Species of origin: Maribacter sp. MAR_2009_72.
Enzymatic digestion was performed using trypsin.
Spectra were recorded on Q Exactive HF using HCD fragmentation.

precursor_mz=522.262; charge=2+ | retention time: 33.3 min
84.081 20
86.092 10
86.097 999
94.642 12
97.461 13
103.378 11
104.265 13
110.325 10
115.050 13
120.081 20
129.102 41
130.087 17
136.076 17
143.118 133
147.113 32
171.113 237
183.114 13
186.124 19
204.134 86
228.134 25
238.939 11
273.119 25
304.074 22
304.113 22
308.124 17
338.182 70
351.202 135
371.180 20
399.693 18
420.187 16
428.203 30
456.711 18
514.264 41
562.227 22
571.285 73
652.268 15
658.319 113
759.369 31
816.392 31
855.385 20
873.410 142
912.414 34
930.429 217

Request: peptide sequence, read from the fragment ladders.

The precursor's neutral mass is 1042.509 Da, given m/z 522.262 and charge 2+.

y ladder, read from the C-terminal end, beginning with water plus a proton (19.018):
y1 147.113: +128.095 = K
y2 204.134: +57.021 = G
y3 351.202: +147.068 = F
y4 514.264: +163.062 = Y
y5 571.285: +57.021 = G
y6 658.319: +87.034 = S
y7 759.369: +101.050 = T
y8 816.392: +57.023 = G
y9 873.410: +57.018 = G
y10 930.429: +57.019 = G
Step from the final y ion to the whole peptide (MH+): 113.09 = L/I

The b-ion series, read from the N-terminus, with a start of 1.007 (one proton):
b2 171.113: +170.106 = a gap consistent with A + V, or G + L/I
b3 228.134: +57.021 = G

It matches LGGGTSGYFGK, which is 1042.508 Da by calculation. The mass differences alone cannot distinguish L from I.

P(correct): 0.99
Fragment matches: 86.097 = L/I immonium, 171.113 = b2, 930.429 = y10, 873.410 = y9, 351.202 = y3, 143.118 = a2, 658.319 = y6, 204.134 = y2, 571.285 = y5, 514.264 = y4, 129.102 = y1-H2O, 912.414 = y10-H2O, 147.113 = y1, 759.369 = y7, 816.392 = y8, 428.203 = y9-H2O++, 273.119 = GGGT internal, 228.134 = b3, 371.180 = y7-H2O++, 120.081 = F immonium, 84.081 = K-NH3 immonium, 186.124 = y2-H2O, 456.711 = y10-H2O++, 399.693 = y8-H2O++, 130.087 = y1-NH3, 136.076 = Y immonium, 308.124 = SGY internal, 115.050 = GG internal